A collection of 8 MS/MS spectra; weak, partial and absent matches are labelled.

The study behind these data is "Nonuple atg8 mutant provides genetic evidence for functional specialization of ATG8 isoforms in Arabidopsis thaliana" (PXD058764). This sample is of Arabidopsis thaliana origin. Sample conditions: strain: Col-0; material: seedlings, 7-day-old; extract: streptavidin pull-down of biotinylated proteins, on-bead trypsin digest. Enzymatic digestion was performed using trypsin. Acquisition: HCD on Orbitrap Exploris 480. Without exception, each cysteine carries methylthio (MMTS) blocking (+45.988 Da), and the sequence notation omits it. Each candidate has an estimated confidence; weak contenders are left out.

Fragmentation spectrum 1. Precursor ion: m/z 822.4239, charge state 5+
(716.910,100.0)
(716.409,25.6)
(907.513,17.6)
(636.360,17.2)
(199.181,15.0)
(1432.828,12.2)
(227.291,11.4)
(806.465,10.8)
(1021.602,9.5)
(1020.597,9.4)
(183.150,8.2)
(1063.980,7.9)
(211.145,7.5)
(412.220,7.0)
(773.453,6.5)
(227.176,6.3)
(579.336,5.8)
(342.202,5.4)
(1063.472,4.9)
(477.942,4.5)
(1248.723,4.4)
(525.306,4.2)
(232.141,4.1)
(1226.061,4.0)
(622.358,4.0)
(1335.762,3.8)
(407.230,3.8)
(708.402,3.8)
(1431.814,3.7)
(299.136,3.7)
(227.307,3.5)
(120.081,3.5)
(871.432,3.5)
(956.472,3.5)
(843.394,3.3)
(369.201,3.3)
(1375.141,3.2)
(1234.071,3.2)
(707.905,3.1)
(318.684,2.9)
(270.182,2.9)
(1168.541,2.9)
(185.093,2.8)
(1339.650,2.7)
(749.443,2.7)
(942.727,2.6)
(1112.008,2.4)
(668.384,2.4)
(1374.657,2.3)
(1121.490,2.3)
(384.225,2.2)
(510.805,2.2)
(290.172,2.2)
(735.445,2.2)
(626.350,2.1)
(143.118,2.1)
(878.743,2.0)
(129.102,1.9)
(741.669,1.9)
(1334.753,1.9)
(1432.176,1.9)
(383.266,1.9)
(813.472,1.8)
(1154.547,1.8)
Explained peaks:
- y2 +GR, 232.141
- y3 +H, 369.201
- y5 +PI, 579.336
- y5 2+, 290.172
- y6 +G, 636.360
- y6 2+, 318.684
- y7 +I, 749.443
- y8 +G, 806.465
- y9 +T, 907.513
- y10 +I, 1020.597
- y10 2+, 510.805
- y14, 1334.753
- y15 +P, 1431.814
- y15 2+, 716.409
- y15 3+, 477.942
- b2 +LL, 227.176
- b3 +D, 342.202
- b22 2+, 1234.071
- a2, 199.181
- PSGG internal, 299.136
- PSGGI internal, 412.220
- PSGGII internal, 525.306
- immonium F, 120.081
- y10 iso1, 1021.602
Interpretation: LLDPGSSFLELSQLAGHELYEEPLPSGGIITGIGPIHGR + a potassium ion in place of a proton (+37.956 Da) (site open)
Conf.: 40%
Runners-up: none found

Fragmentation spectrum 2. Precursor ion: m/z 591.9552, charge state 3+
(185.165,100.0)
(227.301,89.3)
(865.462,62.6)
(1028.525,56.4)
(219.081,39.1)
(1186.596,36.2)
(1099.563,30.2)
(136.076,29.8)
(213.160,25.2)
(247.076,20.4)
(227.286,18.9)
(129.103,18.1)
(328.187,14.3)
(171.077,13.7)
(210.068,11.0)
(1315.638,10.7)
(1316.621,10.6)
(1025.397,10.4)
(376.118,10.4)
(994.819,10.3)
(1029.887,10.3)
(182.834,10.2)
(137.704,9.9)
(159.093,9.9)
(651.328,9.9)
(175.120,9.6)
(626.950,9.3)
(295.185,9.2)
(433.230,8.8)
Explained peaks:
- y1 +R, 175.120
- y5, 651.328
- y7 +LT, 865.462
- y7 2+, 433.230
- y8 +Y, 1028.525
- y9 +A, 1099.563
- y10 +S, 1186.596
- y11 +E, 1315.638
- b2 +LV, 213.160
- b3 +D, 328.187
- a2, 185.165
- DM-CO internal, 219.081
- DM internal, 247.076
- DME internal, 376.118
- immonium Y, 136.076
Interpretation: LVDMESAYLTAE(-18.01)FFR
Conf.: 75%
Runners-up: LVDMESAYLT(-18.01)AEFFR (confidence 10%)
The fragments leave the site open.

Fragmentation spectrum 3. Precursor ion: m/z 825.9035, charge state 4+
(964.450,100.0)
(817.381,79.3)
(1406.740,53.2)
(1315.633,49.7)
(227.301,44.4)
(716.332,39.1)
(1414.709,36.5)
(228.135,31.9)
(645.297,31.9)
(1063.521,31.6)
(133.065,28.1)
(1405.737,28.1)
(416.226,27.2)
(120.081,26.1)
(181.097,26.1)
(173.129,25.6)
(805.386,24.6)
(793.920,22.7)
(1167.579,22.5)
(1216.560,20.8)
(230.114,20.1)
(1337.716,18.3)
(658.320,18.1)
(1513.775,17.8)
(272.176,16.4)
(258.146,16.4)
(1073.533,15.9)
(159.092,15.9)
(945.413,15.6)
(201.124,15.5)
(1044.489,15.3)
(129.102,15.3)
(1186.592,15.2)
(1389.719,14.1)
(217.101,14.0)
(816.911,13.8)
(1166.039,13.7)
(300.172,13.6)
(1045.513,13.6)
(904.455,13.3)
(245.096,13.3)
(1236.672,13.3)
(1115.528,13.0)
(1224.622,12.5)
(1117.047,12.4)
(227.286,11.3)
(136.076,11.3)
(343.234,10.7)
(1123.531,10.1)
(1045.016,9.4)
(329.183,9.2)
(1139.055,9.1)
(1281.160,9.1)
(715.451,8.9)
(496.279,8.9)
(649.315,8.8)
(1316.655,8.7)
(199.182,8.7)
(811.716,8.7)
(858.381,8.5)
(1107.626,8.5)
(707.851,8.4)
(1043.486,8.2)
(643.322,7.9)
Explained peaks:
- y4, 496.279
- y7 +GHD, 805.386
- y8 +V, 904.455
- y18 2+, 1043.486
- y21 2+ +SGT, 1166.039
- y22 2+ +T, 1216.560
- b2 +IN, 228.135
- b3 +T, 329.183
- b5 +QW, 643.322
- y1-H2O, 129.102
- y19-H3PO4 2+, 1045.016
- y20-H3PO4 2+, 1073.533
- y21-H3PO4 2+, 1117.047
- y22-H3PO4 2+, 1167.579
- immonium F, 120.081
- immonium W, 159.092
- y19-H3PO4 2+ iso1, 1045.513
Interpretation: INTQWLLTSGTTEANAWKS(+79.97)TLVGHDTFTK
Conf.: 45%
Runners-up: INTQWLLTSGTT(+79.97)EANAWKSTLVGHDTFTK (confidence 25%); INTQWLLTSGTTEANAWKST(+79.97)LVGHDTFTK (confidence 10%)
The fragments leave the site open.

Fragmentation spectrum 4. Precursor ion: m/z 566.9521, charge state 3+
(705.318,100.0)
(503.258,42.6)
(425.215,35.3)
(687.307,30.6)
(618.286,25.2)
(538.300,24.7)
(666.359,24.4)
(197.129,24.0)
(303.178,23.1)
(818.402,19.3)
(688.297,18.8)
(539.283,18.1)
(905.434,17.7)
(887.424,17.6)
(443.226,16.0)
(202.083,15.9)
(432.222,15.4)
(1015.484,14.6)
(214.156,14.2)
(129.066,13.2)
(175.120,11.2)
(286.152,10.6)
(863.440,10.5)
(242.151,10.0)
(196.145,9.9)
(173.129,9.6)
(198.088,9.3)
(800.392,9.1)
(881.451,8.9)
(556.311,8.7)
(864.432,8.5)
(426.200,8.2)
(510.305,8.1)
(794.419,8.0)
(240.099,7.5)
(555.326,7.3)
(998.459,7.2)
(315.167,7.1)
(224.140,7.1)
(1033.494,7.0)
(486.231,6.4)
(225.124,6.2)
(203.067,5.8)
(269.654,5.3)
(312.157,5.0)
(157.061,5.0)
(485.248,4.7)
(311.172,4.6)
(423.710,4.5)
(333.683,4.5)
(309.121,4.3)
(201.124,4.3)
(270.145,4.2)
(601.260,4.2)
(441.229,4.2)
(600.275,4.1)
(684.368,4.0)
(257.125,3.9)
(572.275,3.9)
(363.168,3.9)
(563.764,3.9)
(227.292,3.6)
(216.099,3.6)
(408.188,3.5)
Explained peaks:
- y1 +R, 175.120
- y2 +Q, 303.178
- y3 +E, 432.222
- y4 +A, 503.258
- y5 +D, 618.286
- y6 +S, 705.318
- y7 +I, 818.402
- y8 +S(-18.01), 887.424
- y9 +Q, 1015.484
- y10 2+ +Q, 572.275
- b2 +QI, 242.151
- b4 +SN, 443.226
- b5 +L, 556.311
- b6 +Q, 684.368
- b8 +QS(-18.01), 881.451
- y2-NH3, 286.152
- y4-H2O, 485.248
- y4-NH3, 486.231
- y5-H2O, 600.275
- y5-NH3, 601.260
- y6-H2O, 687.307
- y6-NH3, 688.297
- y7-H2O, 800.392
- y9-NH3, 998.459
- y10-NH3 2+, 563.764
- b2-H2O, 224.140
- b2-NH3, 225.124
- b3-H2O, 311.172
- b3-NH3, 312.157
- b4-H2O, 425.215
- b4-NH3, 426.200
- b5-H2O, 538.300
- b5-NH3, 539.283
- b6-H2O, 666.359
- b7-H2O, 794.419
- b8-H2O, 863.440
- b8-NH3, 864.432
- a2, 214.156
- IS-CO internal, 173.129
- QS(-18.01) internal, 198.088
- IS internal, 201.124
- SN internal, 202.083
- SD internal, 203.067
- QQ internal, 257.125
- S(-18.01)IS internal, 270.145
- ISN internal, 315.167
Interpretation: QISNLQQS(-18.01)ISDAEQR
Conf.: 85%
Runners-up: none found

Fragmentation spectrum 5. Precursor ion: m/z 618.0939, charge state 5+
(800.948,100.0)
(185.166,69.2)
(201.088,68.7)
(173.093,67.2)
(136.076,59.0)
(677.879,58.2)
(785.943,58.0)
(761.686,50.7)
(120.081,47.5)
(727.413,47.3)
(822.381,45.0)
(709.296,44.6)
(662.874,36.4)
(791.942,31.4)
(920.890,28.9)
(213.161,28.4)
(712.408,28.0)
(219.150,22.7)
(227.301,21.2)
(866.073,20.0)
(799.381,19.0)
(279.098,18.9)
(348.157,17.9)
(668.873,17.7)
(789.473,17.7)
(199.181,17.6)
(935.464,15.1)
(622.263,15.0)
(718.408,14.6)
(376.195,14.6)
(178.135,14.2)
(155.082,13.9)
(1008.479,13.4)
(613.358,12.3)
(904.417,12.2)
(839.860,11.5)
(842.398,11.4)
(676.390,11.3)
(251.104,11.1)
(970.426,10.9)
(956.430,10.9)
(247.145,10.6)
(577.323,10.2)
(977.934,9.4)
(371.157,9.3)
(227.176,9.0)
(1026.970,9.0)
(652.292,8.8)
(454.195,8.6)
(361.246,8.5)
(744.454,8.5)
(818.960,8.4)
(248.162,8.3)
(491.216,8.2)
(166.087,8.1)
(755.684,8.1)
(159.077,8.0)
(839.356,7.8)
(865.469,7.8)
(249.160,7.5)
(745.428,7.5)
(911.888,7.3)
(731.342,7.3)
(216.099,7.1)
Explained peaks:
- y3 +NSR, 376.195
- y5 +MD, 622.263
- y6 +S, 709.296
- y7 +L, 822.381
- y8 +I, 935.464
- y17 2+, 977.934
- y17 3+, 652.292
- y20 3+ +SQI, 761.686
- y21 3+ +I, 799.381
- y22 3+ +E, 842.398
- y23 3+ +A, 866.073
- y24 3+ +D, 904.417
- b2 +VL, 213.161
- b18 2+, 1026.970
- a2, 185.166
- immonium Y, 136.076
Interpretation: VLYDAEISQIHQSVTDTNVILSMDNSR + a calcium ion in place of two protons (+37.947 Da) (site open)
Conf.: 90%
Runners-up: none found

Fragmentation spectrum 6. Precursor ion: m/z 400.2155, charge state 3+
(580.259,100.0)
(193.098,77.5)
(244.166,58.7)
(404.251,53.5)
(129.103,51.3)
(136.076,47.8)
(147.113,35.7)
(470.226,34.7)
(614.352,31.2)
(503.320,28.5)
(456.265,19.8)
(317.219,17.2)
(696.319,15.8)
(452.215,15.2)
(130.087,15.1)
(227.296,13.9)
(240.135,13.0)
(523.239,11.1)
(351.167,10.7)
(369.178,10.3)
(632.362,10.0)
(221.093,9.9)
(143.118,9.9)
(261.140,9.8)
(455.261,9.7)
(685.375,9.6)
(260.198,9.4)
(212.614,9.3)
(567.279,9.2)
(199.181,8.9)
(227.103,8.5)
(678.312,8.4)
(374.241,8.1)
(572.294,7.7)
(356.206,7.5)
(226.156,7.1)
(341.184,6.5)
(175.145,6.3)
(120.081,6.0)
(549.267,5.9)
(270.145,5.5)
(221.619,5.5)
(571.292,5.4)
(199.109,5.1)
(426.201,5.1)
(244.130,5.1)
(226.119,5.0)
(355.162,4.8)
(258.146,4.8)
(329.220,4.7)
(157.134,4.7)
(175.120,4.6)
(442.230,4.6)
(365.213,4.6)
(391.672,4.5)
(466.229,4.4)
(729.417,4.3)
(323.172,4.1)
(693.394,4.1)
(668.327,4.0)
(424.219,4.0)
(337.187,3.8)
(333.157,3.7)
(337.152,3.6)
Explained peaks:
- y1 +K, 147.113
- y2 +L, 260.198
- y3 +G, 317.219
- y4 +S, 404.251
- y5 +V, 503.320
- y6 +E, 632.362
- y7 +P, 729.417
- y7 2+, 365.213
- b2 +(-18.01)-EK, 240.135
- b3 +E, 369.178
- b4 +T, 470.226
- b5 +P, 567.279
- b6 +E, 696.319
- y1-H2O, 129.103
- y1-NH3, 130.087
- y6-H2O, 614.352
- y7-H2O 2+, 356.206
- b3-H2O, 351.167
- b4-H2O, 452.215
- b4-NH3 2+, 227.103
- b5-H2O, 549.267
- b6-H2O, 678.312
- a3, 341.184
- a4, 442.230
- a6, 668.327
- VSG-H2O internal, 226.119
- VSG internal, 244.130
- SGL internal, 258.146
Interpretation: (-18.01)-EKETPEVSGLK
Conf.: 50%
Runners-up: none found

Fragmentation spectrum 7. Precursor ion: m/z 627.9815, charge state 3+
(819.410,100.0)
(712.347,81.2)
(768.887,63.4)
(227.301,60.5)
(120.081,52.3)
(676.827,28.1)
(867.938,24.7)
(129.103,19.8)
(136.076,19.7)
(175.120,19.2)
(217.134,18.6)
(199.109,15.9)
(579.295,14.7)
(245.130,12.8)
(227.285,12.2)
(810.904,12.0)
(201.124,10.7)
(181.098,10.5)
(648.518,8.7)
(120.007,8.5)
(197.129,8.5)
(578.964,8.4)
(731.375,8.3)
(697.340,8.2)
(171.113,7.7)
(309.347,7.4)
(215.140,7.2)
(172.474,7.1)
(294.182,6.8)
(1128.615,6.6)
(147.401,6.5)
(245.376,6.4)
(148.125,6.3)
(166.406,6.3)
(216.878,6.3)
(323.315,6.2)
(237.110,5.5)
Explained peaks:
- y1 +R, 175.120
- y6, 731.375
- y11, 1128.615
- y13 2+ +SD(+21.98), 676.827
- y14 2+ +A, 712.347
- y15 2+ +L, 768.887
- y16 2+ +T, 819.410
- y17 2+ +P, 867.938
- y17 3+, 578.964
- b2 +FP, 245.130
- y16-NH3 2+, 810.904
- a2, 217.134
- PT-CO internal, 171.113
- PT-H2O internal, 181.098
- TL-H2O internal, 197.129
- PT internal, 199.109
- TL internal, 215.140
- immonium F, 120.081
- y17 3+ iso1, 579.295
Interpretation: FPTLASDIAAAANEALER, carrying a sodium ion in place of a proton (+21.982 Da) at an undetermined site
Conf.: 40%
Runners-up: none found

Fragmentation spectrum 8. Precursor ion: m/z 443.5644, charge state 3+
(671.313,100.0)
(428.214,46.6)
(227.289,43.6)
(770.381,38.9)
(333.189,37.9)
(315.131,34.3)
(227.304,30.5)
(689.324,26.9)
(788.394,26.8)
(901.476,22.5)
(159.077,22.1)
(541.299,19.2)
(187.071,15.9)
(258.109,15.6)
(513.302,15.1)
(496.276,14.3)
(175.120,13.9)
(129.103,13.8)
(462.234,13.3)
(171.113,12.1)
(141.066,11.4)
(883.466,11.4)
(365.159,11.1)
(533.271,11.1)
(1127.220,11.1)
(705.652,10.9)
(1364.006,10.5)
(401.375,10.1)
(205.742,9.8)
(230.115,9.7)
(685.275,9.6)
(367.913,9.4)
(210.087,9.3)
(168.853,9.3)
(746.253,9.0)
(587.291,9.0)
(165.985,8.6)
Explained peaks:
- y1 +R, 175.120
- y3 +GT, 333.189
- y4 +E, 462.234
- y5 +A, 533.271
- y7 +S(-18.01)S, 689.324
- y8 +V, 788.394
- y9 +L, 901.476
- b2 +LG, 171.113
- b4 +EQ, 428.214
- b5 +L, 541.299
- y7-H2O, 671.313
- y8-H2O, 770.381
- y9-H2O, 883.466
- a5, 513.302
- SA-H2O internal, 141.066
- SA internal, 159.077
- GE internal, 187.071
- EQ-CO internal, 230.115
- EQ internal, 258.109
- GEQ internal, 315.131
Interpretation: LGEQLVS(-18.01)SAEGTR
Conf.: 50%
Runners-up: LGEQLVSS(-18.01)AEGTR (confidence 35%)
The fragments leave the site open.